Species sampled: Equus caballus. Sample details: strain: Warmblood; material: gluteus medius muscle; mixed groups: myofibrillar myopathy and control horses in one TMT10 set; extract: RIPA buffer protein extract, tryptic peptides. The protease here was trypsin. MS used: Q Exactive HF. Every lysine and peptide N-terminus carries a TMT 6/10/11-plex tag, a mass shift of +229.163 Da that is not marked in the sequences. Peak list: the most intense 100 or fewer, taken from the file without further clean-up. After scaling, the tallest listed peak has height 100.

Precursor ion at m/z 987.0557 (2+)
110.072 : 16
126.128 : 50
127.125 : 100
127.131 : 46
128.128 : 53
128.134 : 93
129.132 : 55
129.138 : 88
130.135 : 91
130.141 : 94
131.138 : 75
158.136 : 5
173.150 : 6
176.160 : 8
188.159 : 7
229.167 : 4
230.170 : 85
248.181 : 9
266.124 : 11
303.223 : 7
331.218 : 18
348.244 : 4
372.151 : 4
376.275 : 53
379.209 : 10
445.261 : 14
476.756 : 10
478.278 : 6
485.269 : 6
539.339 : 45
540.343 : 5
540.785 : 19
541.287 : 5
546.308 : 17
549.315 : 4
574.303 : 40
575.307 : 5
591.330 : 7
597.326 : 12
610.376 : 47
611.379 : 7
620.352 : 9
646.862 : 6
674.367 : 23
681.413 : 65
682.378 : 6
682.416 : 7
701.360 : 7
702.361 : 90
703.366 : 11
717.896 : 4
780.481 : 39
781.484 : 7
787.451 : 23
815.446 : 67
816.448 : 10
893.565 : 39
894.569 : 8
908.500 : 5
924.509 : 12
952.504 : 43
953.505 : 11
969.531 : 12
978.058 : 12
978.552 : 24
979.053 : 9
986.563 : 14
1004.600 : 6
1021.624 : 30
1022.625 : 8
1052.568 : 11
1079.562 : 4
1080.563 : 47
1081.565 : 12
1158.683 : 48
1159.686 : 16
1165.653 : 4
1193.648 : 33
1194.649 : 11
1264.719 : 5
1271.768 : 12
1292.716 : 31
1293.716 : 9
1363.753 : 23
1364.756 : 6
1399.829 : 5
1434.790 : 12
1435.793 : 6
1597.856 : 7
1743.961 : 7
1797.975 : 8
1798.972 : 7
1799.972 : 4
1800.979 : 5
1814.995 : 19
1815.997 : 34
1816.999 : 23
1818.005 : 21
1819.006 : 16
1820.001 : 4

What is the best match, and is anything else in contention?
TNEQIHQLVAAYK [0.99]

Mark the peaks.
immonium H 110.072, tag reporter 126.128, tag reporter 127.125, tag reporter 127.131, tag reporter 128.128, tag reporter 128.134, tag reporter 129.132, tag reporter 129.138, tag reporter 130.135, tag reporter 130.141, tag reporter 131.138, cleaved tag 230.170, internal HQ 266.124, a1 303.223, b1 331.218, internal NEQ 372.151, y1 376.275, internal QIH 379.209, b2 445.261, b6 2+ 476.756, internal HQLV 478.278, y2 539.339, y2 M+1 540.343, b7 2+ 540.785, b7 2+ M+1 541.287, a3 546.308, b3 574.303, b3 M+1 575.307, b8 2+ 597.326, y3 610.376, y3 M+1 611.379, b9 2+ 646.862, a4 674.367, y4 681.413, b10 2+ 682.378, y4 M+1 682.416, b4 702.361, b4 M+1 703.366, b11 2+ 717.896, y5 780.481, y5 M+1 781.484, a5 787.451, b5 815.446, b5 M+1 816.448, y6 893.565, y6 M+1 894.569, a6 924.509, b6 952.504, b6 M+1 953.505, prec-H2O 2+ 978.058, prec-NH3 2+ 978.552, prec-NH3 2+ M+1 979.053, y7-NH3 1004.600, y7 1021.624, y7 M+1 1022.625, a7 1052.568, b7 1080.563, b7 M+1 1081.565, y8 1158.683, y8 M+1 1159.686, a8 1165.653, b8 1193.648, b8 M+1 1194.649, a9 1264.719, y9 1271.768, b9 1292.716, b9 M+1 1293.716, b10 1363.753, b10 M+1 1364.756, y10 1399.829, b11 1434.790, b11 M+1 1435.793, b12 1597.856